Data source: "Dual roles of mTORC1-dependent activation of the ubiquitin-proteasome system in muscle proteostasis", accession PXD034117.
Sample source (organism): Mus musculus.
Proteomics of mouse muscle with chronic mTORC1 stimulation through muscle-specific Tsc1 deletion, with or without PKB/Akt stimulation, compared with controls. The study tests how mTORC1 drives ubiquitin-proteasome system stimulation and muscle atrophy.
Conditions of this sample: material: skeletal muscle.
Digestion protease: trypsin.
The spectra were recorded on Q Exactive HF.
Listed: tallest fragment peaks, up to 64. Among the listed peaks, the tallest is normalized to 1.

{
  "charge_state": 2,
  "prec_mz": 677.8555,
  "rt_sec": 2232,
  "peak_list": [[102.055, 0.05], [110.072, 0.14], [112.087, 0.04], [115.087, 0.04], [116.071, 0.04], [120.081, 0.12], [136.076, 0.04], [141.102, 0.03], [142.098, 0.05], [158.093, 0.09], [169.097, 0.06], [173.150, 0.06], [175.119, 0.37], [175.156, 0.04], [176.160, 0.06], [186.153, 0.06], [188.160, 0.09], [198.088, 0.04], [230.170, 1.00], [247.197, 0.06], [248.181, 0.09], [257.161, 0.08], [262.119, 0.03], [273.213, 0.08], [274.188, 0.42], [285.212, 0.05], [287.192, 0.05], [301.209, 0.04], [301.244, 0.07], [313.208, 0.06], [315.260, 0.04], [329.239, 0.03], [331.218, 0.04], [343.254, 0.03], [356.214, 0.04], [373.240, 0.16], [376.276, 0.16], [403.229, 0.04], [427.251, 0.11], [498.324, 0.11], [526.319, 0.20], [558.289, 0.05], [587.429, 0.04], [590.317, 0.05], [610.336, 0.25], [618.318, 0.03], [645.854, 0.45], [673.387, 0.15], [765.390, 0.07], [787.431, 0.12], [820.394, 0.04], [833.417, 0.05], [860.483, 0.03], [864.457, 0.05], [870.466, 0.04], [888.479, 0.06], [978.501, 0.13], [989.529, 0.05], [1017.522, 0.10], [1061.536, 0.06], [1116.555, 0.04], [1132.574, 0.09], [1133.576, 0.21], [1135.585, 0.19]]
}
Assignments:
102.055 imm. E
112.087 imm. R-NH3
120.081 imm. F
158.093 y1-NH3
175.119 y1
230.170 tag ion
257.161 y2-NH3
274.188 y2
403.229 y3
427.251 b2-CH4SO
526.319 b3-CH4SO
590.317 b3
618.318 y5
645.854 p-CH4SO++
673.387 b4-CH4SO
765.390 y6
787.431 b5-CH4SO
833.417 b5-H2O
864.457 y7
888.479 b6-CH4SO
978.501 y8
1017.522 b7-CH4SO
ID: [TMT6plex]-M[Oxidation]NVFNTEVR
Match confidence: near certain, 99%
Modifications: a TMT 6/10/11-plex tag on the N-terminus and oxidation on M1 | Molecular formula: C55[13C]4H96N15[15N]O18S | Monoisotopic mass: 1353.6914 Da | Precursor mass error: +3.7 ppm | Backbone bonds with an ion: 7 of 8 | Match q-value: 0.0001 | Protein match: Sarcoplasmic/endoplasmic reticulum calcium ATPase 1 (Atp2a1, Q8R429) | Protein positions: 452-460 | Measured neutral mass: 1353.696 Da | Order taken from the database: N5-T6